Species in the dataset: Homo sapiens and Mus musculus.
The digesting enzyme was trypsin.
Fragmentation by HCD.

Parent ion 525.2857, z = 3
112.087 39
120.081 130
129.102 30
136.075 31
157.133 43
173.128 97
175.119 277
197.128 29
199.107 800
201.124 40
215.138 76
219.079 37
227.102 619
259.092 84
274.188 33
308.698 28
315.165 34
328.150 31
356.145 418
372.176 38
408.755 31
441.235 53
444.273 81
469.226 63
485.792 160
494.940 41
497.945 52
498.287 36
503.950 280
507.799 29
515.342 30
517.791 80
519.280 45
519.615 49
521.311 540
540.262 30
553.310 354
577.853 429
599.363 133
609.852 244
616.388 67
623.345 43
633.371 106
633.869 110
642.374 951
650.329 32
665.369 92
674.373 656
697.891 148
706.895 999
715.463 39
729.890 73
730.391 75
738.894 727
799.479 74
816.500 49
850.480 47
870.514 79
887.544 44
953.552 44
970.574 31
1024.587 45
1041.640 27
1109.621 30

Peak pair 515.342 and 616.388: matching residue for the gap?
The spacing of 101.046 matches threonine (T), whose residue mass is 101.048.

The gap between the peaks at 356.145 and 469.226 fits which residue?
Delta = 113.081; match: leucine or isoleucine (L/I) (residue mass 113.084).

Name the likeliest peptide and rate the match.
PEEIAM(+15.99)ATVTALRR (very high)

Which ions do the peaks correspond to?
112.087 (Imm-R-NH3), 173.128 (int(TV-CO)), 175.119 (y1), 199.107 (a2), 201.124 (int(TV)), 219.079 (int(AM(+15.99))), 227.102 (b2), 259.092 (int(EE)), 308.698 (y5++), 328.150 (a3), 356.145 (b3), 372.176 (int(EEI)), 408.755 (y7++), 441.235 (a4), 444.273 (y8++), 469.226 (b4), 485.792 (y9-CH4SO++), 503.950 (p-CH4SO+++), 515.342 (y4), 517.791 (y9++), 519.280 (p-H2O+++), 519.615 (p-H2O+++ isotope), 521.311 (y10-CH4SO++), 540.262 (b5), 553.310 (y10++), 577.853 (y11-CH4SO++), 599.363 (y5-NH3), 609.852 (y11++), 616.388 (y5), 642.374 (y12-CH4SO++), 665.369 (y12-H2O++), 674.373 (y12++), 706.895 (y13-CH4SO++), 715.463 (y6), 729.890 (y13-H2O++), 730.391 (y13-H2O++ isotope), 738.894 (y13++), 799.479 (y7-NH3), 816.500 (y7), 870.514 (y8-NH3), 887.544 (y8), 970.574 (y9-CH4SO)

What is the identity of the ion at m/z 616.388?
m/z 616.388 = y5; the last 5 residues (TALRR), charge 1+.

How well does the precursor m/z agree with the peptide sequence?
+3.7 ppm, based on a calculated m/z of 525.2837.